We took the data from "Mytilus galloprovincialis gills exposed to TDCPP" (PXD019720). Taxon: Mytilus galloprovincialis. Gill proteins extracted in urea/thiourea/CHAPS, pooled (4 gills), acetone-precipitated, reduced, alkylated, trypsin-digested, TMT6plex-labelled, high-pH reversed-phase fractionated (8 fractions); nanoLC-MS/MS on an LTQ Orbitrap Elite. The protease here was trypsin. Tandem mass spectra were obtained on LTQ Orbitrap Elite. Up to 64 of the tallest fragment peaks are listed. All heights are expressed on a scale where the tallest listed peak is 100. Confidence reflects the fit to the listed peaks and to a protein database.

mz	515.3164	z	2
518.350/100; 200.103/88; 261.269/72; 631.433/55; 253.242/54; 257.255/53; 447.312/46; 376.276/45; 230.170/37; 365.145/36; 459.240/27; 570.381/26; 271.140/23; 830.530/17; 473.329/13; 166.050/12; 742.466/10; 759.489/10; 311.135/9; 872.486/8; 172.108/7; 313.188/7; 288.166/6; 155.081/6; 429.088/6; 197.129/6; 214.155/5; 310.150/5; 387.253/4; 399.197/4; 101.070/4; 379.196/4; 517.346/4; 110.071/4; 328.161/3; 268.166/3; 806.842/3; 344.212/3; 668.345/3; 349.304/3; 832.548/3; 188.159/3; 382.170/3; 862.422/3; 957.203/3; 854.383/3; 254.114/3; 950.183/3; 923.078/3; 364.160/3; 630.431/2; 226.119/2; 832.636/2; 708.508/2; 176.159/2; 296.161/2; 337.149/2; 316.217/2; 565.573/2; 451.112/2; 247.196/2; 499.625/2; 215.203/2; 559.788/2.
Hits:
1) AQAQIAAK[TMT6plex] (secure, 99%)
Mods: a TMT 6/10/11-plex tag on K8 | Theoretical neutral mass: 1028.6181 Da | Precursor error: +0.1 ppm | Matched intensity: 52% | Measured neutral mass: 1028.618 Da | Order not shown by the fragments: A1-Q2
Assigned peaks:
y(1) 376.276
y(2) 447.312
y(3) 518.350
y(4) 631.433
y(4)++ 316.217
y(5) 759.489
y(6) 830.530
b(2) 200.103
b(3) 271.140
b(4) 399.197
y(5)-NH3 742.466
b(3)-NH3 254.114
b(4)-NH3 382.170
a(2) 172.108
int(AQI) 313.188
int(QAQ) 328.161
Q immonium 101.070
tag ion 230.170